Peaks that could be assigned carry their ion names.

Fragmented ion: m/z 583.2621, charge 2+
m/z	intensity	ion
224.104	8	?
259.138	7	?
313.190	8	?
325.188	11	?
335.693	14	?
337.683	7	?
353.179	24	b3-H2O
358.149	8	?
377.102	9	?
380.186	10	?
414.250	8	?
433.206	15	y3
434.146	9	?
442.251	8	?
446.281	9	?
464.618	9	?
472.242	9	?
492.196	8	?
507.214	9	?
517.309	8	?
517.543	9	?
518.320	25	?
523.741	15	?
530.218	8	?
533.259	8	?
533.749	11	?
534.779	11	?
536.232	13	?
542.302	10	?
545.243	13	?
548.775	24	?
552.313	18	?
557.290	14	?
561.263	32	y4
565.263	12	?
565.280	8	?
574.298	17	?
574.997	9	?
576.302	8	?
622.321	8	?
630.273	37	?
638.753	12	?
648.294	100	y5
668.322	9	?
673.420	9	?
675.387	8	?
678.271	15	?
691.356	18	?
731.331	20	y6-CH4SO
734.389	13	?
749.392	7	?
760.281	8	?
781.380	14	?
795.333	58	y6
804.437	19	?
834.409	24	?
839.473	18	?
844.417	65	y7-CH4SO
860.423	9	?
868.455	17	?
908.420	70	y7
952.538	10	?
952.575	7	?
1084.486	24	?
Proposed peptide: EQLM(+15.99)SQEER (0.99)
Modifications: oxidation on M4; Chemical formula: C45H76N14O20S; Monoisotopic mass: 1164.5081 Da; Precursor error: +1.3 ppm; Intensity explained: 36%; Cleavages seen: 5 of 8; Protein's organism: Homo sapiens; Measured neutral mass: 1164.510 Da; Order not fixed by the main ion series: E1-Q2, E7-R9

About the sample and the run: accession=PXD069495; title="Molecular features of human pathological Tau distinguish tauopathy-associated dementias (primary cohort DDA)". Sample organism: Homo sapiens. Sample conditions: material: cerebral cortex; clinical group: Alzheimer disease; extract: sarkosyl-insoluble fraction. Enzyme used for proteolysis: trypsin. Spectrometer: timsTOF Pro.